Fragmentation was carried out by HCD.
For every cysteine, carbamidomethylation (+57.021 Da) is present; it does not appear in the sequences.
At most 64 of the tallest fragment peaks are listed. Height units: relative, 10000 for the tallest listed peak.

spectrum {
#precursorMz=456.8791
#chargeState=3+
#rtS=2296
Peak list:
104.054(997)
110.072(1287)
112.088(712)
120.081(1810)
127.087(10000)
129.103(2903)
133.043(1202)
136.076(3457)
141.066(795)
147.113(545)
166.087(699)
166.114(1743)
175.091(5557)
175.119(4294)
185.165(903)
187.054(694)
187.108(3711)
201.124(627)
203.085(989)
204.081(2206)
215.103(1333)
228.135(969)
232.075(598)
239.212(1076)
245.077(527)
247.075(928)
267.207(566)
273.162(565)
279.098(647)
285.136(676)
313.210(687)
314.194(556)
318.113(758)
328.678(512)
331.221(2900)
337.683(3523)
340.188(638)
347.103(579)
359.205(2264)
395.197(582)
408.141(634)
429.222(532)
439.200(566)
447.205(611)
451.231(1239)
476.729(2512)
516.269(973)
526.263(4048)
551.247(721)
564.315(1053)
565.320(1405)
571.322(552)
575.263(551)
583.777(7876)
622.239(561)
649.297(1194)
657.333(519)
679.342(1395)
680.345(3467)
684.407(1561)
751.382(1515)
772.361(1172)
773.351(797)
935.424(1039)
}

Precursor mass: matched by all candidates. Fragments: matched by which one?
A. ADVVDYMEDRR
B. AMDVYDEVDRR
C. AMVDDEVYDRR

AMDVYDEVDRR, candidate B.

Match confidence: 0.99
Interpreted peaks: 175.119 = y1, 331.221 = y2, 166.114 = y2(2+), 273.162 = y4(2+), 337.683 = y5(2+), 395.197 = y6(2+), 476.729 = y7(2+), 526.263 = y8(2+), 583.777 = y9(2+), 649.297 = y10(2+), 203.085 = b2, 318.113 = b3, 313.210 = y2-18, 314.194 = y2-17, 429.222 = y3-17, 657.333 = y5-17, 328.678 = y5-18(2+), 772.361 = y6-17, 935.424 = y7-17, 575.263 = y9-17(2+), 175.091 = a2, 187.108 = int. DV-28, 215.103 = int. DV, 245.077 = int. DE, 247.075 = int. MD, 279.098 = int. YD, 408.141 = int. YDE, 104.054 = immonium M, 112.088 = immonium R-17, 136.076 = immonium Y